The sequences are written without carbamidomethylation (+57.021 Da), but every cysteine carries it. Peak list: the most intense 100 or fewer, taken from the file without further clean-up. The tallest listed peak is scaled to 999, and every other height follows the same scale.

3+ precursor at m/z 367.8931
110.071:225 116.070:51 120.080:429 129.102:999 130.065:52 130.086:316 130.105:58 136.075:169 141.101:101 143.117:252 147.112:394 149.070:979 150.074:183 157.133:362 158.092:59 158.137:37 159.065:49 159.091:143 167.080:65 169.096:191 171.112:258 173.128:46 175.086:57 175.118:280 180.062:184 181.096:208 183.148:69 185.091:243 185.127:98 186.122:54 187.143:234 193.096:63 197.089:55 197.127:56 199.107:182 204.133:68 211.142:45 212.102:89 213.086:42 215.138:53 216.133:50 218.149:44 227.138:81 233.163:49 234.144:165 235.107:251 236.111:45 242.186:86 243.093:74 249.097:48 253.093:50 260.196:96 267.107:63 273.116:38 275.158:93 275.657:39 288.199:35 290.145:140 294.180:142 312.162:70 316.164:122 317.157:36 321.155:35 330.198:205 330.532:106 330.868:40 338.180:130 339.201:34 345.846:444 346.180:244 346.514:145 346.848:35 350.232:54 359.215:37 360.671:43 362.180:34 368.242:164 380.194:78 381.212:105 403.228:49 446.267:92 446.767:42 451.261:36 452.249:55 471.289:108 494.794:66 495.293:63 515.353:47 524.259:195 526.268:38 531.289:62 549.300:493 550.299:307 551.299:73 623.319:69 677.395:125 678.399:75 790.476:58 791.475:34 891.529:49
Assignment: IPTLKPAFSK
Chance of being right: 99%
Not ruled out: none close
Mods: none; Elemental formula: C53H88N12O13; Theoretical neutral mass: 1100.6594 Da; Precursor mass error: -1.7 ppm; Explained intensity: 36%; Order taken from the database: none
Peaks accounted for: y1-H2O+ = 129.10 | y5+ = 549.30 | Imm-F = 120.08 | y1+ = 147.11 | y1-NH3+ = 130.09 | y5+ isotope = 550.30 | y6-H2O++ = 330.20 | y2+ = 234.14 | b3-H2O+ = 294.18 | y6+ = 677.40 | int PAF = 316.16 | y3+ = 381.21 | y5++ = 275.16 | y8++ = 446.27 | y6+ isotope = 678.40 | y5+ 2nd isotope = 551.30 | a2+ = 183.15 | y9++ = 494.79 | y9++ isotope = 495.29 | y5-H2O+ = 531.29 | y1-H2O+ isotope = 130.11 | y7+ = 790.48 | y4+ = 452.25 | y2-H2O+ = 216.13 | y8+ = 891.53 | b2+ = 211.14 | y8++ isotope = 446.77 | y5++ isotope = 275.66 | y6++ = 339.20 | y7+ isotope = 791.48

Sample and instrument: Peptides were generated by digestion with trypsin. The fragmentation method was HCD, and the measurements were made on Q Exactive.